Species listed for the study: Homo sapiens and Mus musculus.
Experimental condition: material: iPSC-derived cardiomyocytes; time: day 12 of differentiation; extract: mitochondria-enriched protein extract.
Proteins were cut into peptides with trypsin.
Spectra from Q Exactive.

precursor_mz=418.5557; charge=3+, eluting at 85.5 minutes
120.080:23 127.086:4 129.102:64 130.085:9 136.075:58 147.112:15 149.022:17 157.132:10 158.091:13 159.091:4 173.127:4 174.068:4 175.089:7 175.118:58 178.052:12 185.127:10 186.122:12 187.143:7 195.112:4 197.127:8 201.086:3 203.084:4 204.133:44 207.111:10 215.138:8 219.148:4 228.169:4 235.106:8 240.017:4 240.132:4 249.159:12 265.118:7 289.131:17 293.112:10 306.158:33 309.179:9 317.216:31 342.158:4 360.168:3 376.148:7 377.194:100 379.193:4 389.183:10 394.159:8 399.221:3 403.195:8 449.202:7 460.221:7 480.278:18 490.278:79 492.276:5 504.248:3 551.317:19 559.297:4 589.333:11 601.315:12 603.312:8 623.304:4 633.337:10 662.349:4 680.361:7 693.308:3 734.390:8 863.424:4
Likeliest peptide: VKYETE(me)LAMR
Estimated confidence: 0.90
Could also be: none in contention
PTMs: methylation on E6 | Mass error: -2.6 ppm | Cleavages seen: 8 of 9 | Measured neutral mass: 1252.645 Da | Order taken from the database: V1-K2
What each peak is: y3 at 377.194 | y4 at 490.278 | imm. Y at 136.075 | y1 at 175.118 | y2 at 306.158 | y2-NH3 at 289.131 | y1-NH3 at 158.091 | int. YE at 293.112 | int. LA at 185.127 | y5 at 633.337 | int. LA-CO at 157.132 | int. YET at 394.159 | y6 at 734.390 | b5-H2O at 603.312 | int. AM-CO at 175.089 | int. YET-H2O at 376.148 | int. YE-CO at 265.118 | int. AM at 203.084 | b2 at 228.169 | y7 at 863.424 | y3-NH3 at 360.168